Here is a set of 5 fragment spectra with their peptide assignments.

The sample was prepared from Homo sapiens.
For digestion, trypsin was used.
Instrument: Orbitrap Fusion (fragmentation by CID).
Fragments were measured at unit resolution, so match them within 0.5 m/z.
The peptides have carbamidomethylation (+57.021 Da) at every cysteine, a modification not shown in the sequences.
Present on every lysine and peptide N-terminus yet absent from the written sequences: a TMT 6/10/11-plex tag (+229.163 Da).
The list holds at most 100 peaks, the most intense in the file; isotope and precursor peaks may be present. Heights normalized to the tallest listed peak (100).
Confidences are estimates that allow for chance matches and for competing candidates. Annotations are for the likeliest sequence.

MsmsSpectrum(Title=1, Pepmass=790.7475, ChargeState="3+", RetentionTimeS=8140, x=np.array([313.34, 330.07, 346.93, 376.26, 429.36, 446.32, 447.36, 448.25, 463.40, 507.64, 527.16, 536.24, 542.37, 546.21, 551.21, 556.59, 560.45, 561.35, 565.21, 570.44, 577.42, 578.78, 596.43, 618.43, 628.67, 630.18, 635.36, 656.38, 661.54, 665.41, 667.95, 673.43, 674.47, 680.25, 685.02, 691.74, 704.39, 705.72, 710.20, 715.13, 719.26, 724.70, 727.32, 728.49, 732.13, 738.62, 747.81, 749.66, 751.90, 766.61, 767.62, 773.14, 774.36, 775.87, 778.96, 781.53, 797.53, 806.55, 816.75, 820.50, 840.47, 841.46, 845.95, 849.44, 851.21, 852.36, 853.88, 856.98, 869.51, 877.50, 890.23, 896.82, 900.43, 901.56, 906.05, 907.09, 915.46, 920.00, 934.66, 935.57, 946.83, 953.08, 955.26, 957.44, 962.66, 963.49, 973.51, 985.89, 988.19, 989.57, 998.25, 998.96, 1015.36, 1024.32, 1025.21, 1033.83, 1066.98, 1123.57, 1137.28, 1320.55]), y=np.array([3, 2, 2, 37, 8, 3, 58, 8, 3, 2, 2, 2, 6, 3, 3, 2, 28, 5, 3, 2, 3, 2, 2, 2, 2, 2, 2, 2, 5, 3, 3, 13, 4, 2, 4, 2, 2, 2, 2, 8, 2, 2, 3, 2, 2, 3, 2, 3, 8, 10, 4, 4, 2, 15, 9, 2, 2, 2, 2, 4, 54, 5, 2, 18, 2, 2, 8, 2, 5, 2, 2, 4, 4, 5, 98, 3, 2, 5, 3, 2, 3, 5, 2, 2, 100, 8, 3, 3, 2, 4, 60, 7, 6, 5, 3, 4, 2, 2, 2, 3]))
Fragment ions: 376.26 [y1 +K] | 447.36 [y2 +A] | 560.45 [y3 +L] | 673.43 [y4 +L] | 820.50 [y5 +F] | 446.32 [b2 +TD] | 1320.55 [b9] | 775.87 [b11++ +ET] | 962.66 [b14++ +FLL] | 998.25 [b15++ +A] | 429.36 [y2-H2O] | 448.25 [y2 M+1]
Candidates, best first:
- TDDLTCQQEETFLLAK - secure

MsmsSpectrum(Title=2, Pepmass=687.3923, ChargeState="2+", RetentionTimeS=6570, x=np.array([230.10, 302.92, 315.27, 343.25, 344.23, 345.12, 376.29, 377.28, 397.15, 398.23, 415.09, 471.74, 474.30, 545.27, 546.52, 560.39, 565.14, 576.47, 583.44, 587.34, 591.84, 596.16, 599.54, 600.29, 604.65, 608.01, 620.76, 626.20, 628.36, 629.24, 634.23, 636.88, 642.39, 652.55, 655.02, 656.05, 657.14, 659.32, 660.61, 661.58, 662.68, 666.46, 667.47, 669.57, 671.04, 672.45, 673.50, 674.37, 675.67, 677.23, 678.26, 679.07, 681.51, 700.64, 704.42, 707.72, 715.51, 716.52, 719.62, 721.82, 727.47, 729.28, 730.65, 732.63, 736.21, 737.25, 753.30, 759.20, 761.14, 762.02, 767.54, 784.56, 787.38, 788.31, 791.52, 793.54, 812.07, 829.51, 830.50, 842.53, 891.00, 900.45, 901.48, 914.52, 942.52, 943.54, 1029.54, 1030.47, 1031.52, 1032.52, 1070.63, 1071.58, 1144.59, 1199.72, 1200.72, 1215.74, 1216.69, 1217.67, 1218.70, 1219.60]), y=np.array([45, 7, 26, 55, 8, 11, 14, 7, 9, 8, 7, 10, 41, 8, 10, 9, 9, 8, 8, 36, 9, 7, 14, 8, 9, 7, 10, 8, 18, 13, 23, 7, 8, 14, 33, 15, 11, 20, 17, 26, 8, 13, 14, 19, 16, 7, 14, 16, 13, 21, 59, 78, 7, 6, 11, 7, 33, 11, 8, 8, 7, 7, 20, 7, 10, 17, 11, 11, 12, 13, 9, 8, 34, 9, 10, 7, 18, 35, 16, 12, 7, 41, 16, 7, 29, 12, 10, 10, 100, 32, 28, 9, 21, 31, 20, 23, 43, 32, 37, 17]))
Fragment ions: 545.27 [y4] | 659.32 [y5 +N] | 787.38 [y6 +Q] | 900.45 [y7 +L] | 1031.52 [y8 +M] | 343.25 [b1 +I] | 474.30 [b2 +M] | 587.34 [b3 +L] | 715.51 [b4 +Q] | 829.51 [b5 +N] | 942.52 [b6 +L] | 1070.63 [b7 +Q] | 1199.72 [b8 +E] | 415.09 [y3-NH3] | 642.39 [y5-NH3] | 315.27 [a1] | 914.52 [a6] | 678.26 [precursor-H2O++] | 716.52 [b4 M+1] | 788.31 [y6 M+1] | 830.50 [b5 M+1] | 901.48 [y7 M+1] | 943.54 [b6 M+1] | 1032.52 [y8 M+1] | 1071.58 [b7 M+1] | 1200.72 [b8 M+1]
Candidates, best first:
- IMLQNLQER - secure

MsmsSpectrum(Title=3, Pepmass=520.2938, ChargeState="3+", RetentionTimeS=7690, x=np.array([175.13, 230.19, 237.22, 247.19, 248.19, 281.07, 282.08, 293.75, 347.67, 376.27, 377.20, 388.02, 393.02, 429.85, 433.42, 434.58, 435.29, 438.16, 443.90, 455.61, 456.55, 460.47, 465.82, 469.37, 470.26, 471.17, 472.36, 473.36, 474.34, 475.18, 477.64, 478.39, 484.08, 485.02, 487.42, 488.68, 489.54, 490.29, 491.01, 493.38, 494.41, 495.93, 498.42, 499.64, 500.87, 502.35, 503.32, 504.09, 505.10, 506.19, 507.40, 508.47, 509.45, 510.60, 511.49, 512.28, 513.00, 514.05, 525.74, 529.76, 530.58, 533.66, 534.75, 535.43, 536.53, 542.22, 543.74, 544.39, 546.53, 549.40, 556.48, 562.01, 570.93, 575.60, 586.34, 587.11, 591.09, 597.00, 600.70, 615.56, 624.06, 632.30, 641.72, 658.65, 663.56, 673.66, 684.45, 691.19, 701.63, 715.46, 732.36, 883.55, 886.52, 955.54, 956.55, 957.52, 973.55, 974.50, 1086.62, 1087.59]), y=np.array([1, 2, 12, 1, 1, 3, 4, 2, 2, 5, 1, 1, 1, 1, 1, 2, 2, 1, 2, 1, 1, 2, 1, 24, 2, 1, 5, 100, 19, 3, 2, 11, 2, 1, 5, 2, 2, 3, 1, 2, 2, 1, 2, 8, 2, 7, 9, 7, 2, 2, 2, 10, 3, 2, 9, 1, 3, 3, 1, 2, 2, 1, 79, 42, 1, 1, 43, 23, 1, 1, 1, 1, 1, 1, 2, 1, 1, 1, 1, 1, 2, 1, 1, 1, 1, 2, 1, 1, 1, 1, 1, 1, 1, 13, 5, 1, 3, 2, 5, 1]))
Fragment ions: 376.27 [y1 +K] | 473.36 [y2 +P] | 237.22 [y2++] | 443.90 [b5++] | 973.55 [b6 +S] | 487.42 [b6++] | 1086.62 [b7 +I] | 543.74 [b7++] | 955.54 [b6-H2O] | 478.39 [b6-H2O++] | 534.75 [b7-H2O++] | 474.34 [y2 M+1] | 956.55 [b6-H2O M+1] | 974.50 [b6 M+1] | 1087.59 [b7 M+1]
Candidates, best first:
- FFCTTSIPK - secure

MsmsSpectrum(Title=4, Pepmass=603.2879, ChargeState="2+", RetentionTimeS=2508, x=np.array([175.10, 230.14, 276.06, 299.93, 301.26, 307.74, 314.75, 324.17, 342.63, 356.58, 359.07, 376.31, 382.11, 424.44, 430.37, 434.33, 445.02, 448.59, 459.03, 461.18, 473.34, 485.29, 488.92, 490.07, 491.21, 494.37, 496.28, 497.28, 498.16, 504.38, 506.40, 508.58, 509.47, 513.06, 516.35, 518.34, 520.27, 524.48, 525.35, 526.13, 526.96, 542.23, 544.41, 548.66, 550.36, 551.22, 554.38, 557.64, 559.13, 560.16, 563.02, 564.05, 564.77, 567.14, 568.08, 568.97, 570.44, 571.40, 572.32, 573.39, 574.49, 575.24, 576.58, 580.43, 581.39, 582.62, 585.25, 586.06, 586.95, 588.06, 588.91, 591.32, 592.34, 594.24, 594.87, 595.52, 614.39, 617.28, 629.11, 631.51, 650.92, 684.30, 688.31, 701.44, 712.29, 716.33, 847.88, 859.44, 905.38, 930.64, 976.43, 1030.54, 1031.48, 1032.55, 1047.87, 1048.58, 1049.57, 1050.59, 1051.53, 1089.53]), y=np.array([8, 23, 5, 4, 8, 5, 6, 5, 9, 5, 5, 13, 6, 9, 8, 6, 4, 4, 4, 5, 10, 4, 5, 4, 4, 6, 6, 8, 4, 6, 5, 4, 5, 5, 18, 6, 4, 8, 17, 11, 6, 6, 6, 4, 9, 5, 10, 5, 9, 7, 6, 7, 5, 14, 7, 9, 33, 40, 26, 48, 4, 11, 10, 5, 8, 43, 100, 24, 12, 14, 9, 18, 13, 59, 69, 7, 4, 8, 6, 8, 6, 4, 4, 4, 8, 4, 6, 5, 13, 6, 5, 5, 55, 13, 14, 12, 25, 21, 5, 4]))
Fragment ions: 175.10 [y1 +R] | 494.37 [y4 +FGD] | 631.51 [y5 +H] | 688.31 [y6 +G] | 905.38 [y8 +GC] | 301.26 [b1 +A] | 518.34 [b3 +GC] | 575.24 [b4 +G] | 712.29 [b5 +H] | 859.44 [b6 +F] | 430.37 [b6++] | 1031.48 [b8 +GD] | 516.35 [b8++] | 594.24 [precursor-H2O++] | 1032.55 [b8 M+1]
Candidates, best first:
- AGCGHFGDR - secure

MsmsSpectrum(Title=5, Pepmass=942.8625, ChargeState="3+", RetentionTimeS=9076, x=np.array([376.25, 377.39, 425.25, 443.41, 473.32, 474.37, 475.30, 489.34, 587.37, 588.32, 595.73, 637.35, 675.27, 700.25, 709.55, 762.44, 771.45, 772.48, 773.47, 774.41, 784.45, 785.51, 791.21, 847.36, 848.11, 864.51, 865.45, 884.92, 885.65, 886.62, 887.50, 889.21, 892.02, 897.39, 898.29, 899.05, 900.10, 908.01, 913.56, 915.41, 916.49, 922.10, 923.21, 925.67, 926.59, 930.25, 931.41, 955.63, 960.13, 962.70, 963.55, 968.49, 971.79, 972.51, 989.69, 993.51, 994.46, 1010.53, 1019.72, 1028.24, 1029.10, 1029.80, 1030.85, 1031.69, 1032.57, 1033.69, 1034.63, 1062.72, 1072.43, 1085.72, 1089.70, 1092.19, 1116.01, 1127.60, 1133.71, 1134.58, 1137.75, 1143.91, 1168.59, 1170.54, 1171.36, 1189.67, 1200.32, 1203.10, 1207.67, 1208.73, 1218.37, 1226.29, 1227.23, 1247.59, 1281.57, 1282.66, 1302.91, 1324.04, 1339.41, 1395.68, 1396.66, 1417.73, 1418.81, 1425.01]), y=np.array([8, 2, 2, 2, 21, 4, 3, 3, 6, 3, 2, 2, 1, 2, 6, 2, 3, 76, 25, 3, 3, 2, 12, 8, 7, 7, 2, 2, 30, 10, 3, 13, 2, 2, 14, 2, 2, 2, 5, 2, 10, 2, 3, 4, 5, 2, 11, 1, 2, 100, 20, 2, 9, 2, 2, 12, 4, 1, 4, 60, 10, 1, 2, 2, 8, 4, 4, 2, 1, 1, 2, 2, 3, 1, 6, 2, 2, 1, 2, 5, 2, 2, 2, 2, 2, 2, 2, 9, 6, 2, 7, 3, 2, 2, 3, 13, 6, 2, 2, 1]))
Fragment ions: 376.25 [y1 +K] | 772.48 [y5] | 885.65 [y6 +L] | 1032.57 [y7 +F] | 1133.71 [y8 +T] | 1031.69 [y16++] | 864.51 [b5] | 993.51 [b6 +E] | 1417.73 [b10] | 709.55 [b10++] | 791.21 [b11++ +Y] | 898.29 [b13++ +LT] | 971.79 [b14++ +F] | 1028.24 [b15++ +L] | 1226.29 [b19++] | 587.37 [y3-NH3] | 889.21 [b13-H2O++] | 962.70 [b14-H2O++] | 377.39 [y1 M+1] | 588.32 [y3-NH3 M+1] | 773.47 [y5 M+1] | 865.45 [b5 M+1] | 886.62 [y6 M+1] | 994.46 [b6 M+1] | 1033.69 [y7 M+1] | 1134.58 [y8 M+1] | 1418.81 [b10 M+1]
Candidates, best first:
- MYIQVEPVLDYLTFLPAEVK - secure